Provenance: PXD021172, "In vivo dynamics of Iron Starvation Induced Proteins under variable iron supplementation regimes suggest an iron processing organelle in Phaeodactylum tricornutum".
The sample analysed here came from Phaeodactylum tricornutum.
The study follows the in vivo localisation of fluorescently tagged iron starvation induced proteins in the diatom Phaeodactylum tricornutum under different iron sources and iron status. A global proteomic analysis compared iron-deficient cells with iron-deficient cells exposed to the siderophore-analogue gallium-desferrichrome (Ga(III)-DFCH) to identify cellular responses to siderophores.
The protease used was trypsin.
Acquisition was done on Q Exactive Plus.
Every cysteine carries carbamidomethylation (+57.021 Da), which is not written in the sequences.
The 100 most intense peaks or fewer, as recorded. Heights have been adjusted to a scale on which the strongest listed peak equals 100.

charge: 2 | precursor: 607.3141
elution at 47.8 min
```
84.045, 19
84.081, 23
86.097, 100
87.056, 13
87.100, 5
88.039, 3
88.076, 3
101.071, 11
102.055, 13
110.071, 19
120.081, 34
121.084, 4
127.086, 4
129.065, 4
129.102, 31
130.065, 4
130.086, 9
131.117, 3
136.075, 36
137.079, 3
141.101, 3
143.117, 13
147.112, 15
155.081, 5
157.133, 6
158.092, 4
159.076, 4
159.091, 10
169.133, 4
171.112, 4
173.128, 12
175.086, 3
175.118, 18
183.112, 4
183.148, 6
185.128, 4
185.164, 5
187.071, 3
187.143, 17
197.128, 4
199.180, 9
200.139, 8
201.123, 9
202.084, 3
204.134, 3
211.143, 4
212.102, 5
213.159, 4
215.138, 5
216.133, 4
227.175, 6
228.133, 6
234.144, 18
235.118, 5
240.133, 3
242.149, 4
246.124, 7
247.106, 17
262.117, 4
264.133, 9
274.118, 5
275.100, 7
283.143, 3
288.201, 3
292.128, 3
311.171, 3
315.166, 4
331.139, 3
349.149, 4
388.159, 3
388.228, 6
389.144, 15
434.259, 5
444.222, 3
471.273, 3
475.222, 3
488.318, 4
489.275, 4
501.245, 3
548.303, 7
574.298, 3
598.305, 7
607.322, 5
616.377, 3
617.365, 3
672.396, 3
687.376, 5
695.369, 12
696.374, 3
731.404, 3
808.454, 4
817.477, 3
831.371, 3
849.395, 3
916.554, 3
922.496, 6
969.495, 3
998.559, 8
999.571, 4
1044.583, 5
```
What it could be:
  QYNLFNSISK (prob. 0.99)
PTMs: none | Cleavages seen: 7 of 9 | Species: Phaeodactylum tricornutum | Order not shown by the fragments: Q1-Y2, S7-I8
Interpreted peaks:
84.045	immonium Q-NH3
84.081	immonium K-NH3
86.097	immonium L/I
87.056	immonium N
87.100	immonium L/I isotope
101.071	a1
120.081	immonium F
121.084	immonium F isotope
129.102	y1-H2O
130.086	y1-NH3
136.075	immonium Y
137.079	immonium Y isotope
147.112	y1
173.128	internal-SI-CO
183.112	internal-SI-H2O
200.139	internal-NL-CO
201.123	internal-SI
216.133	y2-H2O
228.133	internal-NL
234.144	y2
262.117	internal-FN
264.133	a2
274.118	b2-H2O
275.100	b2-NH3
292.128	b2
315.166	internal-NSI
331.139	internal-FNS-H2O
349.149	internal-FNS
388.159	b3-H2O
389.144	b3-NH3
434.259	y4
501.245	b4-H2O
548.303	y5
598.305	p-H2O²⁺
695.369	y6
696.374	y6 isotope
808.454	y7
922.496	y8